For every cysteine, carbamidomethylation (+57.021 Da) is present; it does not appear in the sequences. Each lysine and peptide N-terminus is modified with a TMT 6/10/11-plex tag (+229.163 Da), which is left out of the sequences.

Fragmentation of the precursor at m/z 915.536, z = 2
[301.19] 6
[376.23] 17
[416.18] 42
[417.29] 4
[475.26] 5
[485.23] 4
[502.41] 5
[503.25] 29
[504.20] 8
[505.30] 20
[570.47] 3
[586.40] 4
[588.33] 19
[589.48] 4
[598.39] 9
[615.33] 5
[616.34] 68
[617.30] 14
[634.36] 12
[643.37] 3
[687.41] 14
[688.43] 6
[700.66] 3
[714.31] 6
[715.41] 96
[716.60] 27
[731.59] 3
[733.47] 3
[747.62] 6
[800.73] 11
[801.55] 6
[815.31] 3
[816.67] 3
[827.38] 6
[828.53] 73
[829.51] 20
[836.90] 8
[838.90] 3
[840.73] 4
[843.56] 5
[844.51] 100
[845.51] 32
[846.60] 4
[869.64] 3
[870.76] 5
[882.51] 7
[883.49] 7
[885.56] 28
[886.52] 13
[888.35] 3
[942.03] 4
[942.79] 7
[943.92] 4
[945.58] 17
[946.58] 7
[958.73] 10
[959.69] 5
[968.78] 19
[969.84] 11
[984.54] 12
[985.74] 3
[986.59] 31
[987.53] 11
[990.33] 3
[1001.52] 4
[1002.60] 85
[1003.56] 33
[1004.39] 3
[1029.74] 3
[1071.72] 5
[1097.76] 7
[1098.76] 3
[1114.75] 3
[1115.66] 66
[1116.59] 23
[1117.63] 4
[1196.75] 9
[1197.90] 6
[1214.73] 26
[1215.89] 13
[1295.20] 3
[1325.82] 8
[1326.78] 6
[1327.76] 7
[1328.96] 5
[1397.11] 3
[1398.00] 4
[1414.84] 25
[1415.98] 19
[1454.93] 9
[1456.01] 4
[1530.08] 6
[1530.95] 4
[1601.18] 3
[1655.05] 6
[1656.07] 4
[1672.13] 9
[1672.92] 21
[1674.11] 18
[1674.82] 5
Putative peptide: ADSLVLGTPLEEK
Probability: 99%
Order taken from the database: P9-L10
Assigned peaks:
| m/z | ion |
|---|---|
| 376.23 | y1 |
| 505.30 | y2 |
| 634.36 | y3 |
| 844.51 | y5 |
| 945.58 | y6 |
| 1002.60 | y7 |
| 1115.66 | y8 |
| 1214.73 | y9 |
| 1327.76 | y10 |
| 1414.84 | y11 |
| 301.19 | b1 |
| 416.18 | b2 |
| 503.25 | b3 |
| 616.34 | b4 |
| 715.41 | b5 |
| 828.53 | b6 |
| 885.56 | b7 |
| 986.59 | b8 |
| 1196.75 | b10 |
| 1325.82 | b11 |
| 1454.93 | b12 |
| 827.38 | y5-NH3 |
| 984.54 | y7-H2O |
| 485.23 | b3-H2O |
| 598.39 | b4-H2O |
| 475.26 | a3 |
| 588.33 | a4 |
| 687.41 | a5 |
| 417.29 | b2 13C |
| 504.20 | b3 13C |
| 716.60 | b5 13C |
| 829.51 | b6 13C |
| 845.51 | y5 13C |
| 886.52 | b7 13C |
| 946.58 | y6 13C |
| 987.53 | b8 13C |
| 1003.56 | y7 13C |
| 1116.59 | y8 13C |
| 1197.90 | b10 13C |
| 1215.89 | y9 13C |
| 1326.78 | b11 13C |
| 1328.96 | y10 13C |
| 1415.98 | y11 13C |
| 1456.01 | b12 13C |

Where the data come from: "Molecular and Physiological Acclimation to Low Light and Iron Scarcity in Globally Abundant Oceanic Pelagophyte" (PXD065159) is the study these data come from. Species of origin: Pelagomonas calceolata. Sample conditions: strain: CCMP1756; material: cells; medium: Aquil synthetic seawater; mixed conditions: iron replete, deplete and resupply at high and low light, day and night, plus pooled reference; fraction: 9. The peptides result from digestion with trypsin. Fragmentation by CID; spectra measured on LTQ Orbitrap Velos. Fragment m/z values are accurate only to about 0.5.